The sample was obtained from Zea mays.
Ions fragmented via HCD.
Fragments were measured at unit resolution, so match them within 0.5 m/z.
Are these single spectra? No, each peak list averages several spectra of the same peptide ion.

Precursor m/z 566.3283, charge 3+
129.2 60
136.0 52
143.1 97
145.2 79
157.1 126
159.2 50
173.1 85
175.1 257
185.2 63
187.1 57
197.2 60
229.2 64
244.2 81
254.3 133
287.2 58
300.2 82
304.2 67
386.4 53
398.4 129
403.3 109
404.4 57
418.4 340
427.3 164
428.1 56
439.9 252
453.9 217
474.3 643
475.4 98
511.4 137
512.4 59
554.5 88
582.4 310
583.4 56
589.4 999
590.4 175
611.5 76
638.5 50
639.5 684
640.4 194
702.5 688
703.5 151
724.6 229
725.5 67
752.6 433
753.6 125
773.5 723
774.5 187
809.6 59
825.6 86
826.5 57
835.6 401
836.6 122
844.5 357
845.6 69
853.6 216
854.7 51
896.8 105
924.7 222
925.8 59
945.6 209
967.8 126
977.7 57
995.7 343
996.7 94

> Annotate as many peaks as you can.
[(175.1, "y1 +R"), (304.2, "y2 +E"), (403.3, "y3 +V"), (474.3, "y4 +A"), (589.4, "y5 +D"), (702.5, "y6 +I"), (773.5, "y7 +A"), (844.5, "y8 +A"), (945.6, "y9 +T"), (398.4, "b3 +RLQ"), (511.4, "b4 +L"), (582.4, "b5 +A"), (639.5, "b6 +G"), (752.6, "b7 +L"), (853.6, "b8 +T"), (427.3, "b8 2+"), (924.7, "b9 +A"), (995.7, "b10 +A"), (157.1, "y1-H2O"), (287.2, "y2-NH3"), (835.6, "b8-H2O"), (418.4, "b8-H2O 2+"), (453.9, "b9-H2O 2+"), (977.7, "b10-H2O"), (129.2, "a1"), (554.5, "a5"), (611.5, "a6"), (724.6, "a7"), (475.4, "y4 isotope"), (512.4, "b4 isotope"), (583.4, "b5 isotope"), (590.4, "y5 isotope"), (640.4, "b6 isotope"), (703.5, "y6 isotope"), (753.6, "b7 isotope"), (774.5, "y7 isotope"), (836.6, "b8-H2O isotope"), (845.6, "y8 isotope"), (854.7, "b8 isotope"), (925.8, "b9 isotope"), (996.7, "b10 isotope")]

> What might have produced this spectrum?
RLQLAGLTAAIDAVER
Estimated probability: 0.99